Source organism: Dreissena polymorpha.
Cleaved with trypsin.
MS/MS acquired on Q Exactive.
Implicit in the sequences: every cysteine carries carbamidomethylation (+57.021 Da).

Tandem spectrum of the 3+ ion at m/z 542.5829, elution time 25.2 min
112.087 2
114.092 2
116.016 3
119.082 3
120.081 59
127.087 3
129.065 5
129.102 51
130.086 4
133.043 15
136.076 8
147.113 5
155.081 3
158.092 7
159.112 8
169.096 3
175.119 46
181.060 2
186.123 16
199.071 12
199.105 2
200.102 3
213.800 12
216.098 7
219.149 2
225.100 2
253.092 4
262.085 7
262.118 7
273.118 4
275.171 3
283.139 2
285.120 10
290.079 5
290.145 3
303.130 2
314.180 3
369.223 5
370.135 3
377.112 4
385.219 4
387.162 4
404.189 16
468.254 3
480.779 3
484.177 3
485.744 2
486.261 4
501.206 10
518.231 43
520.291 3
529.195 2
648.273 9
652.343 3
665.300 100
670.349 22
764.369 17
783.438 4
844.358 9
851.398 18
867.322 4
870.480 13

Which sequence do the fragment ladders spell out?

Since the precursor at m/z 542.5829 has charge 3+, its neutral mass is 1624.727 Da.

y series, C-terminal end first, starting from the mass of water plus a proton (19.018):
y1 175.119: +156.101 = R
y2 290.145: +115.026 = D
y3 404.189: +114.044 = N
y4 518.231: +114.042 = N
y5 665.300: +147.069 = F
y6 764.369: +99.069 = V
y7 851.398: +87.029 = S
From the last y ion to the whole peptide (MH+): 774.34 = residues left unassigned

b ladder (N-terminus first), start = proton (1.007):
b2 186.123: +185.116 = possibly G + K
b3 314.180: +128.057 = Q
b4 385.219: +71.039 = A
b5 486.261: +101.042 = T

Across the two ladders, b 486.261 to the complement of y 851.398: 289.08 = possibly C(+57.02) + E

Sequence with mass gaps: [gap 185.116]QAT[gap 289.08]SVFNNDR.

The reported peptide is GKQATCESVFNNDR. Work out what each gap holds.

Gap 185.116 -> GK (185.116)
Gap 289.08 -> C(cam)E (289.073)
The peptide's calculated mass is 1624.726 Da.

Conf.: 99%
Ions assigned:
112.087	imm(R-NH3)
120.081	imm(F)
133.043	imm(C(cam))
158.092	y1-NH3
169.096	b2-NH3
175.119	y1
186.123	b2
200.102	int QA
262.085	int TC
262.118	int FN
273.118	y2-NH3
290.079	int CE
290.145	y2
314.180	b3
377.112	int CES
385.219	b4
387.162	y3-NH3
404.189	y3
468.254	b5-H2O
486.261	b5
501.206	y4-NH3
518.231	y4
648.273	y5-NH3
665.300	y5
764.369	y6
844.358	b8-H2O
851.398	y7
Probably mixed in: TNSIETAPPR [z=2] - b2 216.098, b3 303.130, y3 369.223, y6 670.349, y7 783.438